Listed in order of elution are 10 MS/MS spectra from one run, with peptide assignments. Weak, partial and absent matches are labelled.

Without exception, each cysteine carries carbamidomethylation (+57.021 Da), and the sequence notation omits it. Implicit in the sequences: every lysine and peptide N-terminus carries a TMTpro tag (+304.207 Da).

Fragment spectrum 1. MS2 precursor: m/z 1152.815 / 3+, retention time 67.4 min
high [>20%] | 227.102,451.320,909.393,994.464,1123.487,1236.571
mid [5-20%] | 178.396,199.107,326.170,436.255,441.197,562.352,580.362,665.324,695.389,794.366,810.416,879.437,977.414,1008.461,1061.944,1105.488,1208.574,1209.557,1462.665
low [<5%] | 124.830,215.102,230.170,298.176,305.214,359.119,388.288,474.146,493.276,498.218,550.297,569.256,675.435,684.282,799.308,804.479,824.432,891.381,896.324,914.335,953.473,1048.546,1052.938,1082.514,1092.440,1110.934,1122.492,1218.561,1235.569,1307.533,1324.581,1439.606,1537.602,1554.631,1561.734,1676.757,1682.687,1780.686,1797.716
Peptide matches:
* MGGDEDVDLPEVDGADDDSQDS[Phospho]DDEK [0.99]
Fragment assignments:
  199.107 int(PE-28)
  215.102 int(DV)
  227.102 int(PE)
  305.214 tag ion
  326.170 int(DLP)
  359.119 int(GGDE)
  436.255 b1
  441.197 int(PEVD)
  451.320 y1
  493.276 b2
  498.218 int(PEVDG)
  550.297 b3
  562.352 y2-18
  569.256 int(PEVDGA)
  580.362 y2
  665.324 b4
  695.389 y3
  794.366 b5
  810.416 y4
  879.437 y5-98
  891.381 b6-18
  909.393 b6
  977.414 y5
  994.464 y6-98
  1008.461 b7
  1061.944 y17-98(2+)
  1092.440 y6
  1105.488 b8-18
  1110.934 y17(2+)
  1123.487 b8
  1208.574 a9
  1209.557 y8-98
  1218.561 b9-18
  1236.571 b9
  1307.533 y8
  1324.581 y9-98
  1439.606 y10-98
  1462.665 b11
  1554.631 y11-98
  1561.734 b12
  1676.757 b13
  1682.687 y13-98
  1797.716 y14-98

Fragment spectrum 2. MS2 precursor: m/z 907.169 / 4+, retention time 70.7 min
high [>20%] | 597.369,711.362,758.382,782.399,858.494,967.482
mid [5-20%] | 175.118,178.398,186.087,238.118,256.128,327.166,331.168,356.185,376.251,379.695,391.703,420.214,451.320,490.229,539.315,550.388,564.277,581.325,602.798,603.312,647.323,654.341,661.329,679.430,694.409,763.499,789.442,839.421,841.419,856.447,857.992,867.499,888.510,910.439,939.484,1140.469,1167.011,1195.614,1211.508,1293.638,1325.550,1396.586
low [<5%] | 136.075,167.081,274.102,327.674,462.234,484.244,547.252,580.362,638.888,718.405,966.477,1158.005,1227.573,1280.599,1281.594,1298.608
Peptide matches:
* AYDGAGQPSAAYLSMSQGAVANANST[Phospho]PPPYER [0.90]
* AYDGAGQPSAAYLSMSQGAVANANS[Phospho]TPPPYER [0.05]
Fragment assignments, taking the likeliest candidate:
  136.075 immonium Y
  175.118 y1
  186.087 int(GQ)
  238.118 int(PSA-18)
  256.128 int(PSA)
  327.166 int(PSAA)
  331.168 y5(2+)
  376.251 b1
  379.695 y6(2+)
  490.229 int(PSAAY)
  539.315 b2
  547.252 y4-17
  564.277 y4
  603.312 int(PSAAYL)
  654.341 b3
  661.329 y5
  711.362 b4
  758.382 y6
  782.399 b5
  839.421 b6
  841.419 y7-98
  939.484 a7
  967.482 b7
  1140.469 y9
  1158.005 y21-18(2+)
  1167.011 y21(2+)
  1211.508 y10
  1227.573 y11-98
  1293.638 b11
  1298.608 y12-98
  1325.550 y11
  1396.586 y12

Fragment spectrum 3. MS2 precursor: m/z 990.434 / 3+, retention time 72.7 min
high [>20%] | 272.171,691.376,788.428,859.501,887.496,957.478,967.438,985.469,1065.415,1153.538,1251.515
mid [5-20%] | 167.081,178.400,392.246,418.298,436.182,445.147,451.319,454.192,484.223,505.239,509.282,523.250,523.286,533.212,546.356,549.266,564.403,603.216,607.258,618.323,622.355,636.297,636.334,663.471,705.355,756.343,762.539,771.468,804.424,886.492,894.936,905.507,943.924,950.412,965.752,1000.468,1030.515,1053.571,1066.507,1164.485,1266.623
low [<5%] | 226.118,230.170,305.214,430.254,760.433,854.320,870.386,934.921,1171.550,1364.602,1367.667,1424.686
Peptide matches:
* SMVS[Phospho]PVPS[Phospho]PTGTISVPNSCPAS[Phospho]PR [0.98]
Fragment assignments:
  272.171 y2
  305.214 tag ion
  392.246 b1
  484.223 y9-98(2+)
  509.282 y5-98
  523.286 b2
  533.212 y9(2+)
  607.258 y5
  622.355 b3
  691.376 b4-98
  756.343 y7-98
  788.428 b5-98
  854.320 y7
  870.386 y8-98
  887.496 b6-98
  943.924 y18-98(2+)
  957.478 a6
  967.438 y9-98
  985.469 b6
  1065.415 y9
  1066.507 y10-98
  1153.538 y11-98
  1164.485 y10
  1251.515 y11
  1266.623 y12-98
  1364.602 y12
  1367.667 y13-98
  1424.686 y14-98

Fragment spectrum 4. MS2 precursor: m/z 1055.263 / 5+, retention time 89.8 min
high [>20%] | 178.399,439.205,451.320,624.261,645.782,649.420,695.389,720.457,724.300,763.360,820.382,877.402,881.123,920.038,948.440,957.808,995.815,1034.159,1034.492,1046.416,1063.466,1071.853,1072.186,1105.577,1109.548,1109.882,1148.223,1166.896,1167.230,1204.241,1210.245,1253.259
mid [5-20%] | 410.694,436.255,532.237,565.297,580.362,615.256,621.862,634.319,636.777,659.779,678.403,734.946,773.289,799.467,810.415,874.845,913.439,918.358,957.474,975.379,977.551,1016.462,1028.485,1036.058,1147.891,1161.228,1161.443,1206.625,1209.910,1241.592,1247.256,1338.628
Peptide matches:
* MES[Phospho]EGGADDS[Phospho]AEEGDLLDDDDNEDRGDDQLELIKDDEK as its M+2 isotope [0.95]
Fragment assignments:
  436.255 b1
  451.320 y1
  565.297 b2
  580.362 y2
  621.862 y5(2+)
  634.319 b3-98
  678.403 y6(2+)
  695.389 y3
  734.946 y7(2+)
  763.360 b4-98
  799.467 y8(2+)
  810.415 y4
  820.382 b5-98
  877.402 b6-98
  918.358 b5
  920.038 y10(2+)
  948.440 b7-98
  957.474 y19(3+)
  957.808 y19(3+) iso1
  975.379 b6
  977.551 y11(2+)
  995.815 y20(3+)
  1034.159 y21(3+)
  1034.492 y21(3+) iso1
  1046.416 b7
  1063.466 b8-98
  1071.853 y22(3+)
  1072.186 y22(3+) iso1
  1109.548 y23(3+)
  1109.882 y23(3+) iso1
  1147.891 y24(3+)
  1148.223 y24(3+) iso1
  1161.443 b8
  1166.896 y25(3+)
  1167.230 y25(3+) iso1
  1209.910 y26(3+)
  1210.245 y26(3+) iso1

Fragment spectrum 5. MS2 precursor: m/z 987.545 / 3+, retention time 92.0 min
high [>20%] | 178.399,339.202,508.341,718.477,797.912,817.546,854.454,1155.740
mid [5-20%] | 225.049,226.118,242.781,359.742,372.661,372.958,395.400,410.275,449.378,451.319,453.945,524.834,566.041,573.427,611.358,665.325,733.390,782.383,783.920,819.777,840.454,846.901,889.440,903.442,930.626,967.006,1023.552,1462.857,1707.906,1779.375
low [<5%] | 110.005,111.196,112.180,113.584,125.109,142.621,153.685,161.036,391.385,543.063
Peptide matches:
* KATNES[Phospho]EDEIPQLVPIGK [0.85]
* KAT[Phospho]NESEDEIPQLVPIGK [0.10]
Fragment assignments, taking the likeliest candidate:
  226.118 int(PQ)
  339.202 int(IPQ)
  359.742 y4(2+)
  451.319 y1
  508.341 y2
  611.358 b6-98(2+)
  718.477 y4
  733.390 b8-98(2+)
  782.383 b8(2+)
  797.912 b9-98(2+)
  817.546 y5
  846.901 b9(2+)
  854.454 b10-98(2+)
  903.442 b10(2+)
  930.626 y6
  967.006 b12-98(2+)
  1023.552 b13-98(2+)
  1155.740 y8
  1707.906 b10-98

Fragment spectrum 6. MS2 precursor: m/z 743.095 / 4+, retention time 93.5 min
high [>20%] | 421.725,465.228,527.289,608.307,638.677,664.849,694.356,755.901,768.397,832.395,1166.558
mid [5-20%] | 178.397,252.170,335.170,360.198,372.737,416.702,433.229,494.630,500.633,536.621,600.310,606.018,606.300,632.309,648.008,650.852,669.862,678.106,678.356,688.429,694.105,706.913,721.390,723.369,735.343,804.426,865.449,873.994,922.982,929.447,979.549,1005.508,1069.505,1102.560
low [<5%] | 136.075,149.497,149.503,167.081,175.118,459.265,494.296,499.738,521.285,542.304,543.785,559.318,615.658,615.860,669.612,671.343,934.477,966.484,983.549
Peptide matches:
* LTRS[Phospho]PFEIIS[Phospho]PPAS[Phospho]PPEM[Oxidation]VGQR [0.90]
* LT[Phospho]RSPFEIIS[Phospho]PPAS[Phospho]PPEM[Oxidation]VGQR [0.10]
Fragment assignments, taking the likeliest candidate:
  175.118 y1
  360.198 y3
  372.737 b4-98(2+)
  416.702 y7(2+)
  421.725 b4(2+)
  433.229 y8-64(2+)
  459.265 y4
  465.228 y8(2+)
  499.738 y9-98(2+)
  542.304 y5-64
  543.785 b6(2+)
  559.318 b7-98(2+)
  606.300 y5
  608.307 b7(2+)
  615.860 b8-98(2+)
  632.309 y12-98(2+)
  664.849 b8(2+)
  671.343 y6-64
  721.390 b9(2+)
  735.343 y6
  755.901 b10-98(2+)
  768.397 y7-64
  804.426 b11-98(2+)
  832.395 y7
  865.449 y8-64
  929.447 y8
  1166.558 y11-98

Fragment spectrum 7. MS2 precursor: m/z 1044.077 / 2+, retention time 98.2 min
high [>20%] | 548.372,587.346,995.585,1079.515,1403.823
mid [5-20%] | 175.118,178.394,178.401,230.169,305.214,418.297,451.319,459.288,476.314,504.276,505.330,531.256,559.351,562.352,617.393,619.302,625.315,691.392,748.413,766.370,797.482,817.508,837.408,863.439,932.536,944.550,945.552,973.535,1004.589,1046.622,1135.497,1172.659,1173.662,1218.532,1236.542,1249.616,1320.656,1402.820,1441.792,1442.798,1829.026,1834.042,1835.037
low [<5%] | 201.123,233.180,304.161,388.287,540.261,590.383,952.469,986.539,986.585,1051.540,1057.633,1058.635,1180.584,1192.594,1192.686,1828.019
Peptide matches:
* PGQPLFLDSIS[Phospho]PK [0.95]
* PGQPLFLDS[Phospho]ISPK [0.05]
Fragment assignments, taking the likeliest candidate:
  305.214 tag ion
  451.319 y1
  459.288 b2
  548.372 y2
  559.351 a3
  587.346 b3
  617.393 y3-98
  797.482 b5
  817.508 y5-98
  932.536 y6-98
  944.550 b6
  945.552 b6 iso1
  1057.633 b7
  1058.635 b7 iso1
  1172.659 b8
  1192.686 y8-98
  1402.820 y10-98
  1441.792 b11-98

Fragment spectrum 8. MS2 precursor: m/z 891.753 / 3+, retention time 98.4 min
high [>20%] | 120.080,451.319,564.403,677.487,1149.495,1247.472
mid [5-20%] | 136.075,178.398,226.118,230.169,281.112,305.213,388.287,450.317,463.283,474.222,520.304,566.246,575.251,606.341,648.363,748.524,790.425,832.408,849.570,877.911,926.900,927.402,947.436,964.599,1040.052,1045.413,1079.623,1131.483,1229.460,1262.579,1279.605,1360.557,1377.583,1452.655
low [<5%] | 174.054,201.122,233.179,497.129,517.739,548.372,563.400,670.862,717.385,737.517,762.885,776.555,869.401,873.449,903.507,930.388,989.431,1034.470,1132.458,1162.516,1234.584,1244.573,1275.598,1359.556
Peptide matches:
* GVM[Oxidation]T[Phospho]TGSDIGFSVIQAHDVQNP [0.30]
* GVM[Oxidation]TT[Phospho]GSDIGFSVIQAHDVQNP [0.15]
Fragment assignments, taking the likeliest candidate:
  120.080 immonium F
  947.436 b6
  1034.470 b7
  1131.483 b8-18
  1149.495 b8
  1234.584 a9
  1244.573 b9-18
  1262.579 b9
  1279.605 b21(2+)

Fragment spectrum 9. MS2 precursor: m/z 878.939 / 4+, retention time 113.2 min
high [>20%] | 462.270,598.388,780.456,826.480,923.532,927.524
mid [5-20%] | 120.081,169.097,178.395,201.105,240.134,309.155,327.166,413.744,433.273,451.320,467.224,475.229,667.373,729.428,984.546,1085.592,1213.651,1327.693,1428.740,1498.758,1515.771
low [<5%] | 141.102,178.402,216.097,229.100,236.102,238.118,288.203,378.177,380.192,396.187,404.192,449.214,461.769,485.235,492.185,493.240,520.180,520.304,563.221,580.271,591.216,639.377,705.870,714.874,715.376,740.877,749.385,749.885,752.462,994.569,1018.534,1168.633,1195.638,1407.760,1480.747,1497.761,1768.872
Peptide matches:
* QSFLFGTQNTSPSS[Phospho]PAAPAASSAPPMFK [0.55]
* QSFLFGTQNTSPS[Phospho]SPAAPAASSAPPMFK [0.25]
* QSFLFGTQNTS[Phospho]PSSPAAPAASSAPPMFK [0.15]
Fragment assignments, taking the likeliest candidate:
  120.081 immonium F
  141.102 int(PA-28)
  169.097 int(PA)
  201.105 int(PM-28)
  216.097 int(NT)
  229.100 int(PM)
  240.134 int(PAA)
  327.166 int(PAAS)
  413.744 y4(2+)
  433.273 b1
  451.320 y1
  462.270 y5(2+)
  485.235 int(PAASSA)
  520.180 int(PSS[Phospho]PA)
  520.304 b2
  591.216 int(PSS[Phospho]PAA)
  598.388 y2
  639.377 a3
  667.373 b3
  729.428 y3
  752.462 a4
  780.456 b4
  826.480 y4
  923.532 y5
  927.524 b5
  984.546 b6
  994.569 y6
  1085.592 b7
  1168.633 y8
  1195.638 b8-18
  1213.651 b8
  1327.693 b9
  1407.760 y11
  1428.740 b10
  1497.761 b11-18
  1498.758 b11-17
  1515.771 b11
  1768.872 b14-98

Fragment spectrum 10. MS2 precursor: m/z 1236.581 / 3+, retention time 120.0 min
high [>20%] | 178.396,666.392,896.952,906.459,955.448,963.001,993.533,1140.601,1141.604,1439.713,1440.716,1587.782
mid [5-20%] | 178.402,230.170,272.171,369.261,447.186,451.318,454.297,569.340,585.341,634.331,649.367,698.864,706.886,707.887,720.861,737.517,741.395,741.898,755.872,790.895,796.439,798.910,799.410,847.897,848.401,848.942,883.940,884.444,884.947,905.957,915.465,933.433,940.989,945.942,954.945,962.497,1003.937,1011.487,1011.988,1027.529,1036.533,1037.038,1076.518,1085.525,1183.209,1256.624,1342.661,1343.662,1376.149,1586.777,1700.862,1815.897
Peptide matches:
* KTS[Phospho]FDQDS[Phospho]DVDIFPSDFPTEPPSLPR as its M+2 isotope [0.85]
* KT[Phospho]SFDQDS[Phospho]DVDIFPSDFPTEPPSLPR as its M+2 isotope [0.15]
Fragment assignments, taking the likeliest candidate:
  272.171 y2
  369.261 b1(2+)
  447.186 int(FPSD)
  454.297 b3-98(2+)
  569.340 y5
  585.341 b5-98(2+)
  634.331 b5(2+)
  649.367 y6-17
  666.392 y6
  706.886 b7-98(2+)
  737.517 b1
  755.872 b7(2+)
  847.897 b9-98(2+)
  848.401 b9-98(2+) iso1
  954.945 b11-98(2+)
  955.448 b11-98(2+) iso1
  993.533 y9
  1003.937 b11(2+)
  1011.487 b12-98(2+)
  1011.988 b12-98(2+) iso1
  1140.601 y10
  1141.604 y10 iso1
  1342.661 y12
  1343.662 y12 iso1
  1439.713 y13
  1440.716 y13 iso1
  1586.777 y14
  1587.782 y14 iso1

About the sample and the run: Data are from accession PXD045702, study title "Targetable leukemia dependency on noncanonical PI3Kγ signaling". The sample derives from Homo sapiens. The sample: extract: phosphopeptide enrichment (Fe-NTA). Proteins were subjected to digestion with trypsin. Instrument and fragmentation method: Orbitrap Fusion Lumos, HCD.